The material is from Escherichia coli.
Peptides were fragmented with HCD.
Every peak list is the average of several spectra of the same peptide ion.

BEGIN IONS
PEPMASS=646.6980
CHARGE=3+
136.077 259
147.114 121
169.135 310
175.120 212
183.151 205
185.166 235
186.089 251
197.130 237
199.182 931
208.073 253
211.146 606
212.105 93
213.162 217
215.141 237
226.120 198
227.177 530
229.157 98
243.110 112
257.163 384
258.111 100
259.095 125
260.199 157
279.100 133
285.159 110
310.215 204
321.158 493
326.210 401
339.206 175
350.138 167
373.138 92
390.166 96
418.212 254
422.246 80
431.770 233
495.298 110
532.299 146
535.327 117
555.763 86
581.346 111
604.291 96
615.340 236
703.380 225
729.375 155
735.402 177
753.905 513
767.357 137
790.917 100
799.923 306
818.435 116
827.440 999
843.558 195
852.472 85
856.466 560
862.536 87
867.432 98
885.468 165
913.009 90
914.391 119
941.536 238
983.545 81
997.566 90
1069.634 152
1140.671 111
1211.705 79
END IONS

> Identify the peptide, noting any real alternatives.
- LLIEEEAAKLVNPEELK (prob. 99%)

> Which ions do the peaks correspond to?
y1 at 147.114, a2 at 199.182, b2 at 227.177, y2 at 260.199, y5 at 615.340, y13^2 at 735.402, y14-H2O^2 at 790.917, y14^2 at 799.923, y15^2 at 856.466, y16^2 at 913.009, y8 at 941.536, b9 at 997.566, y9 at 1069.634, y10 at 1140.671, y11 at 1211.705

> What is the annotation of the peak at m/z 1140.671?
The ion y10 accounts for m/z 1140.671: the last 10 residues (AKLVNPEELK), charge 1+.

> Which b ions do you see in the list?
b2 and b9.

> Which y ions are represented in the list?
y1, y2, y5, y8, y9, y10, y11, y13, y14, y15 and y16.